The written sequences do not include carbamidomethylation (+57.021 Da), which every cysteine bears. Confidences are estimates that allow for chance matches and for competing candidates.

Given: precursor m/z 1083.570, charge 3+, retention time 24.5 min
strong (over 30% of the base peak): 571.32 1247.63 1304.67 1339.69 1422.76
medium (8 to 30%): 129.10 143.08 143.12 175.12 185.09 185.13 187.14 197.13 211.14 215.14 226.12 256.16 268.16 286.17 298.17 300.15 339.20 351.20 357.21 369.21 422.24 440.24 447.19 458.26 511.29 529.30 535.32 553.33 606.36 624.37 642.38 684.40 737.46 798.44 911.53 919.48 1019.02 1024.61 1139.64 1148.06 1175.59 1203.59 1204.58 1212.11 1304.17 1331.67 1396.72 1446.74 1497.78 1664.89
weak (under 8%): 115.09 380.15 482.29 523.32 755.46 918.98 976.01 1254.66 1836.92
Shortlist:
#1 AALTTLALAQEESLGDNKPADDLLNLPGLER - firm
PTMs: none
Bonds covered: 20 of 30
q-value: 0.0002
Ion assignments:
115.09 → a2
143.08 → b2
175.12 → y1
185.13 → int(AL)
187.14 → int(LT-CO)
197.13 → int(LT-H2O)
211.14 → int(LP)
215.14 → int(LT)
256.16 → b3
268.16 → int(LPG)
286.17 → int(ALT)
300.15 → int(GLE)
339.20 → b4-H2O
357.21 → b4
440.24 → b5-H2O
458.26 → b5
553.33 → b6-H2O
571.32 → y5
624.37 → b7-H2O
642.38 → b7
684.40 → y6
737.46 → b8-H2O
755.46 → b8
798.44 → y7
911.53 → y8
918.98 → y17^2+
919.48 → y17^2+ isotope
1019.02 → y19^2+
1024.61 → y9
1139.64 → y10
1148.06 → y21^2+
1203.59 → y22-NH3^2+
1212.11 → y22^2+
1247.63 → y23^2+
1254.66 → y11
1304.17 → y24^2+
1304.67 → y24^2+ isotope
1339.69 → b26^2+
1422.76 → y13
1446.74 → y27^2+
1664.89 → y15
1836.92 → y17

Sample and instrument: For digestion, trypsin was used. MS/MS on Q Exactive HF, fragmentation by HCD.